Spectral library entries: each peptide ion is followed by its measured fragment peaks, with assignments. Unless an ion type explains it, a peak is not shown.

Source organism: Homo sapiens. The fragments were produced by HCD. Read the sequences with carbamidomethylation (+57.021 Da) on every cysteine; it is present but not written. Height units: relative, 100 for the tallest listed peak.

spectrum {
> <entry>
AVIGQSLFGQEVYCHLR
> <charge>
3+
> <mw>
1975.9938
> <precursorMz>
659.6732
mz  I(rel)  Ion
101.0715  20.4  Q immonium
110.0718  7.4  H immonium
120.0812  44.4  F immonium
136.0758  14.2  Y immonium
143.1182  100.0  a2
171.1130  73.9  b2
173.1291  16.4  int(SL-CO)
175.1191  23.4  y1
186.0875  27.6  int(GQ)
198.0874  5.7  int(QS-H2O)
201.1232  14.3  int(SL)
216.0995  5.2  int(QS)
255.1093  25.4  int(GQS-H2O)
273.1193  19.5  int(GQS)
284.1978  3.4  b3
288.2038  10.4  y2
299.1713  7.4  int(IGQ)
311.1717  3.4  int(QSL-H2O)
315.1314  3.3  int(GQE)
329.1820  2.6  int(QSL)
333.1550  9.2  int(FGQ)
348.1913  3.2  int(SLF)
386.2051  5.3  int(IGQS)
425.2616  12.9  y3
462.1956  2.6  int(FGQE)
544.2531  9.0  y8-NH3++
581.2793  7.0  y9++
585.2923  25.7  y4
654.8117  18.2  y10++
711.3486  3.4  y11++
748.3561  51.0  y5
754.8681  6.2  y12++
847.4237  39.6  y6
976.4658  35.3  y7
1104.5239  14.4  y8
1144.5192  10.1  y9-NH3
1161.5468  79.7  y9
1291.5872  3.2  y10-NH3
1308.6176  59.6  y10
1508.7391  12.3  y12
}
Estimated confidence: firm

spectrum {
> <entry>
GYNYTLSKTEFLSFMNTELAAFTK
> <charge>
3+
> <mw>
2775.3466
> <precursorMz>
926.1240
mz  I(rel)  Ion
197.1289  3.6  int(TL-H2O)
201.1239  5.1  int(LS)
203.1027  29.1  int(TE-CO)
215.1401  4.3  int(TL)
231.0977  100.0  int(TE)
233.1655  16.4  int(FL-CO)
248.1600  14.7  y2
249.1237  3.3  int(FT)
261.1610  11.9  int(FL)
348.1921  10.9  int(FLS)
378.1665  79.5  int(TEF)
395.2281  17.9  y3
466.2684  18.6  y4
537.3062  19.6  y5
650.3885  12.8  y6
779.4306  14.7  y7
880.4823  16.4  y8
976.5114  3.4  y9-H2O
994.5187  39.1  y9
1125.5586  58.0  y10
1272.6285  45.5  y11
1341.6703  11.7  y12-H2O
1342.6444  10.0  y12-NH3
1359.6638  83.1  y12
1455.7341  4.6  y13-NH3
1472.7549  20.1  y13
1619.8162  4.1  y14
}
Estimated confidence: firm

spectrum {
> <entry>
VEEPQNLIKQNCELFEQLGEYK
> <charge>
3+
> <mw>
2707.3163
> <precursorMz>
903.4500
mz  I(rel)  Ion
120.0805  65.7  F immonium
129.1018  86.5  y1-H2O
130.0858  15.0  y1-NH3
133.0421  19.2  C(cam) immonium
136.0752  100.0  Y immonium
147.1123  28.7  y1
201.1227  82.4  a2
229.1172  83.4  b2
310.1743  20.3  y2
358.1585  18.9  b3
496.2375  28.9  y4
609.3209  19.0  y5
737.3749  17.6  y6
866.4256  23.6  y7
893.4232  22.4  y14++
949.9632  16.9  y15++
1013.4943  28.8  y8
1063.5396  13.0  y17++
1126.5596  19.9  y9
1176.0911  25.9  y19++
1176.5854  42.9  y19++ isotope
1657.7593  7.9  y13
}
Estimated confidence: firm